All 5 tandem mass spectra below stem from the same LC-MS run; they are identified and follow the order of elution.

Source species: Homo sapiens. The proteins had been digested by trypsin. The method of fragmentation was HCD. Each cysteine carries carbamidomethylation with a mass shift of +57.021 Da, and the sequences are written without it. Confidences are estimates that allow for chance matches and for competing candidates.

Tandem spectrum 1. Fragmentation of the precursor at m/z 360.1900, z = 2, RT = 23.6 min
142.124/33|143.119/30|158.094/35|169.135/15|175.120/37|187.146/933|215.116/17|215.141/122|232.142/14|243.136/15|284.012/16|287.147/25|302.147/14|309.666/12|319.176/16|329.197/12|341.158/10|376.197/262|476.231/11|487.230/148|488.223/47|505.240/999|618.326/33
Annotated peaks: y1+ 175.120 | y2+ 232.142 | y3+ 319.176 | y4+ 376.197 | y5+ 505.240 | y6+ 618.326 | y6++ 309.666 | b2+ 215.141 | y1-NH3+ 158.094 | y2-NH3+ 215.116 | y3-NH3+ 302.147 | y5-H2O+ 487.230 | a2+ 187.146 | int. IE 243.136
Top candidate: TIEGSGR
Posterior probability: 99%
Competing matches: nothing close
Matched intensity: 93%
Organism: Homo sapiens
Measured neutral mass: 718.365 Da
Residues the ladder does not order: none

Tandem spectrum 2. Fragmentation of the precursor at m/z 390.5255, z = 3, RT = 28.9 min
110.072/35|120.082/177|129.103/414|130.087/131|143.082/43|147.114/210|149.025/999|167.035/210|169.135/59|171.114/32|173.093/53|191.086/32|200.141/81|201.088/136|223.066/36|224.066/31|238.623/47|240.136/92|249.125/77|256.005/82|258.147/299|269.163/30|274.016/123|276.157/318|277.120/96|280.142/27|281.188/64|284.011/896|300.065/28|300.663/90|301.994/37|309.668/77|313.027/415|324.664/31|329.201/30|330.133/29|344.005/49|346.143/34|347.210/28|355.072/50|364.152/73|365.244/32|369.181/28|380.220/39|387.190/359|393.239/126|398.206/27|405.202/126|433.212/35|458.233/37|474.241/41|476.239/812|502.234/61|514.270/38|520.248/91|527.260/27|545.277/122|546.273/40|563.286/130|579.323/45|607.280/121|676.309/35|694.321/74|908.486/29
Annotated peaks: y1+ 147.114 | y2+ 276.157 | y3+ 405.202 | y4+ 476.239 | y4++ 238.623 | y5+ 607.280 | b2+ 200.141 | b3+ 347.210 | b5+ 563.286 | b6+ 694.321 | y1-H2O+ 129.103 | y1-NH3+ 130.087 | y2-H2O+ 258.147 | y3-H2O+ 387.190 | b3-H2O+ 329.201 | b5-H2O+ 545.277 | b6-H2O+ 676.309 | int. AEE 330.133 | int. FES-H2O 346.143 | int. FES 364.152 | Imm-F 120.082
Top candidate: AKFESMAEEK
Posterior probability: 99%
Competing matches: nothing close
Matched intensity: 44%
Organism: Homo sapiens
Measured neutral mass: 1168.555 Da
Residues the ladder does not order: A1-K2, E4-S5

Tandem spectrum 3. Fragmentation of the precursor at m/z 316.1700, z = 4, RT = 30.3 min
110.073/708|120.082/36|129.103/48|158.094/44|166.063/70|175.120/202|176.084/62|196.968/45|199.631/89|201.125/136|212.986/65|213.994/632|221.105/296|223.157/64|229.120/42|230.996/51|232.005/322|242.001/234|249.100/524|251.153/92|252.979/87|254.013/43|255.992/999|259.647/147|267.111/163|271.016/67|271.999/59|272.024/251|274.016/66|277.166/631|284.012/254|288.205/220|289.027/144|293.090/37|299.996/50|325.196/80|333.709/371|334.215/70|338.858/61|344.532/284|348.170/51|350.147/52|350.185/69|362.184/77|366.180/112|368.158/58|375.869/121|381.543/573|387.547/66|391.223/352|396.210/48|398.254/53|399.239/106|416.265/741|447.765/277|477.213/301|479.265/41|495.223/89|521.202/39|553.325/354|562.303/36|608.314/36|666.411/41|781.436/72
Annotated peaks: y1+ 175.120 | y2+ 288.205 | y3+ 416.265 | y4+ 553.325 | y4++ 277.166 | y5+ 666.411 | y5++ 333.709 | y6+ 781.436 | y6++ 391.223 | y7++ 447.765 | y8+++ 344.532 | y9+++ 387.547 | b3+ 368.158 | y1-NH3+ 158.094 | y3-H2O+ 398.254 | y3-NH3+ 399.239 | y5-NH3++ 325.196 | b3-H2O+ 350.147 | int. IN[Deamidated]-CO 201.125 | int. HI-CO 223.157 | int. IN[Deamidated] 229.120 | int. EH-H2O 249.100 | int. HI 251.153 | int. EH 267.111 | int. HIN[Deamidated] 366.180 | int. HIN[Deamidated]I 479.265 | int. EHIN[Deamidated] 495.223 | Imm-H 110.073
Top candidate: TEHIN[Deamidated]IHQLR
Posterior probability: 90%
Competing matches: nothing close
Matched intensity: 51%
Organism: Homo sapiens
Measured neutral mass: 1260.651 Da
Residues the ladder does not order: none

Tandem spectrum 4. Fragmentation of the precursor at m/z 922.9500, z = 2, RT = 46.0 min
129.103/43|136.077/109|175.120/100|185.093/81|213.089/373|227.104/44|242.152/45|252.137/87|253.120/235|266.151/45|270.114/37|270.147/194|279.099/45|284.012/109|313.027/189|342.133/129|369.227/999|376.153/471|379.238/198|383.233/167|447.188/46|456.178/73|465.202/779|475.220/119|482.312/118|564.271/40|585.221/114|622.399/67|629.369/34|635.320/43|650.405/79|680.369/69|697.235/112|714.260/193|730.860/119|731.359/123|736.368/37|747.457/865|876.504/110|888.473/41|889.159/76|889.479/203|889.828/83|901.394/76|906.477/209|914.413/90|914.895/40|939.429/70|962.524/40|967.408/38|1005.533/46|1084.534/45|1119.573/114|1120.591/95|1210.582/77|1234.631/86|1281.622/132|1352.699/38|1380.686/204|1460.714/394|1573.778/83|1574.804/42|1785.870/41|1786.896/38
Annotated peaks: y1+ 175.120 | y3+ 369.227 | y4+ 482.312 | y6+ 650.405 | y7+ 747.457 | y8+ 876.504 | y9+ 1005.533 | y10+ 1119.573 | y11+ 1234.631 | y13+ 1460.714 | y13++ 730.860 | y14+ 1573.778 | int. PPA 266.151 | int. PED 342.133 | int. PPAL 379.238 | int. PEDN 456.178 | int. PEDNE 585.221 | int. PEDNEE 714.260 | y13++ isotope 731.359
Top candidate: [Acetyl]-QTLPEDNEEPPALPPR
Posterior probability: 90%
Competing matches: nothing close
Matched intensity: 43%
Organism: Homo sapiens
Measured neutral mass: 1843.885 Da
Residues the ladder does not order: Q1-T2, P4-E5, P11-A12

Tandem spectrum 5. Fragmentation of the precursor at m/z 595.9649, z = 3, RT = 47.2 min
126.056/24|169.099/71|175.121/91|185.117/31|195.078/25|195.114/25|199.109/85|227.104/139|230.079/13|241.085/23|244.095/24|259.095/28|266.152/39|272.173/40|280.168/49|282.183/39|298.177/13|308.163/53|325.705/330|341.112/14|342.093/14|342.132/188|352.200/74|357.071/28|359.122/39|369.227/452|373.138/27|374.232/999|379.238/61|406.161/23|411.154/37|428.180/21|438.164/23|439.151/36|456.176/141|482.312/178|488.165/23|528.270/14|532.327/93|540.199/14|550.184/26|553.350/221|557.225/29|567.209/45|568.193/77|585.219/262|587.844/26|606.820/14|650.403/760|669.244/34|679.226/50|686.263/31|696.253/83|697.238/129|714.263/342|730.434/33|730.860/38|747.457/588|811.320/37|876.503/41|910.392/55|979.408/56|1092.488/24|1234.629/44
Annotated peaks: y1+ 175.121 | y2+ 272.173 | y3+ 369.227 | y3++ 185.117 | y4+ 482.312 | y5+ 553.350 | y6+ 650.403 | y6++ 325.705 | y7+ 747.457 | y7++ 374.232 | y8+ 876.503 | y13++ 730.860 | b8+ 910.392 | y3-NH3+ 352.200 | y7-NH3+ 730.434 | b2-H2O+ 195.078 | b3-H2O+ 308.163 | a3+ 298.177 | int. PA 169.099 | int. PP 195.114 | int. PE-CO 199.109 | int. PE 227.104 | int. DN 230.079 | int. EE-H2O 241.085 | int. NE 244.095 | int. EE 259.095 | int. PPA 266.152 | int. PAL 282.183 | int. EDN-H2O 341.112 | int. PED 342.132 | int. EDN 359.122 | int. NEE 373.138 | int. PPAL 379.238 | int. PEDN 456.176 | int. EDNE 488.165 | int. PEDNE 585.219 | int. PEDNEE 714.263
Top candidate: [Gln->pyro-Glu]-QTLPEDNEEPPALPPR
Posterior probability: 99%
Competing matches: nothing close
Matched intensity: 84%
Organism: Homo sapiens
Measured neutral mass: 1784.873 Da
Residues the ladder does not order: Q1-L3, P4-E8